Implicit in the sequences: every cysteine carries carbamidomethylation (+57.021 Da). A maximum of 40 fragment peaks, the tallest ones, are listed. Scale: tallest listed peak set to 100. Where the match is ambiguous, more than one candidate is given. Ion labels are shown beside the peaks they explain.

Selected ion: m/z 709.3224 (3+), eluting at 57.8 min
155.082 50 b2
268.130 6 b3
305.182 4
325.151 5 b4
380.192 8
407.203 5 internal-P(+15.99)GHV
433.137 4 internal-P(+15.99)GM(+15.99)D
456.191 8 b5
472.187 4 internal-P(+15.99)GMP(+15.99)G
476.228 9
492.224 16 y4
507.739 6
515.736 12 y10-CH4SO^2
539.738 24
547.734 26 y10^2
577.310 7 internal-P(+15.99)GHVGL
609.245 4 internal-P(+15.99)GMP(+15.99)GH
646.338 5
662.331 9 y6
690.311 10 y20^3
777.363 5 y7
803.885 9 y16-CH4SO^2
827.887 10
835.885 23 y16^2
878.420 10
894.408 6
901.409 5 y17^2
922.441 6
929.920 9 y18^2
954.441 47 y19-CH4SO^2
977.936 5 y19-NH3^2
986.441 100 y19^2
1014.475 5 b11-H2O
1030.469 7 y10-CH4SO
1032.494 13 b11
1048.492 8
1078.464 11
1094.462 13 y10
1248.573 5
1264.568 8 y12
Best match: GPP(+15.99)GMP(+15.99)GHVGLP(+15.99)GM(+15.99)DGLP(+15.99)GM(+15.99)R
Certainty: low

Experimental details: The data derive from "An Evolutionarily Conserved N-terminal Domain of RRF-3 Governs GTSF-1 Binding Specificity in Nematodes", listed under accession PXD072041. Species in the dataset: Caenorhabditis briggsae and Pristionchus pacificus. Gravid adult lysate immunoprecipitation; short SDS-PAGE run, in-gel trypsin digestion, StageTip desalting; nano-LC C18 94 min gradient on Q Exactive Plus, top 10 data-dependent acquisition, label-free quantification with MaxQuant. Conditions of this sample: material: whole animals (gravid adults); genotype: wild type; treatment: IgG control (rabbit IgG); time: adult; extract: immunoprecipitation. Cleavage enzyme: trypsin. Note that the data were acquired on Q Exactive Plus with HCD fragmentation.